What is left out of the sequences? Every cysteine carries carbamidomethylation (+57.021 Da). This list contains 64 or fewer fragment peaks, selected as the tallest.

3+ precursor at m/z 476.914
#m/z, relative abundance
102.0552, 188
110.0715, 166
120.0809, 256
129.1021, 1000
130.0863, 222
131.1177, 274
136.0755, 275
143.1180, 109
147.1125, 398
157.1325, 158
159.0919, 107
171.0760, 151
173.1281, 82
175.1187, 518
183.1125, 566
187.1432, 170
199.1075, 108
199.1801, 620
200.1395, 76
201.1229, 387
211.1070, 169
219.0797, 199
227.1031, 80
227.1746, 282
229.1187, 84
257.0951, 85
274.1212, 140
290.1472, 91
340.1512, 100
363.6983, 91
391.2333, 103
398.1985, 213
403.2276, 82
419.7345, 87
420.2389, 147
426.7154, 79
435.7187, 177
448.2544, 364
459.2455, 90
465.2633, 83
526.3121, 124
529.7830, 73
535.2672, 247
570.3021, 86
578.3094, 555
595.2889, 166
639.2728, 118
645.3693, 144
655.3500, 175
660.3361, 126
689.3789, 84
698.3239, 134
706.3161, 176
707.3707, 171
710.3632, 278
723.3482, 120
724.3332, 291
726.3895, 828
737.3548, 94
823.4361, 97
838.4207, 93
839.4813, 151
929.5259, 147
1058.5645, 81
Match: ICPEGNINKIDR
Confidence in the match: 99%
Monoisotopic mass: 1427.7191 Da
Bond coverage: 7 of 11
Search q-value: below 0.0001
Precursor neutral mass: 1427.720 Da
Order taken from the database: I1-C2, G5-I7, N8-K9
Assignments: 102.06 immonium E, 175.12 y1, 274.12 b2, 290.15 y2, 403.23 y3, 465.26 y8^2, 529.78 y9^2, 570.30 b10^2, 578.31 y10^2, 645.37 y5, 929.53 y8, 1058.56 y9

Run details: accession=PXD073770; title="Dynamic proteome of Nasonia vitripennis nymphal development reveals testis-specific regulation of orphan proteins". The sample derives from Nasonia vitripennis. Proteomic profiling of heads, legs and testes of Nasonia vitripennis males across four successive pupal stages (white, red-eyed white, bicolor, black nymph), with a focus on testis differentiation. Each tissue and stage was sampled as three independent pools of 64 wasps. Cleaved with trypsin. Instrument used: Q Exactive HF.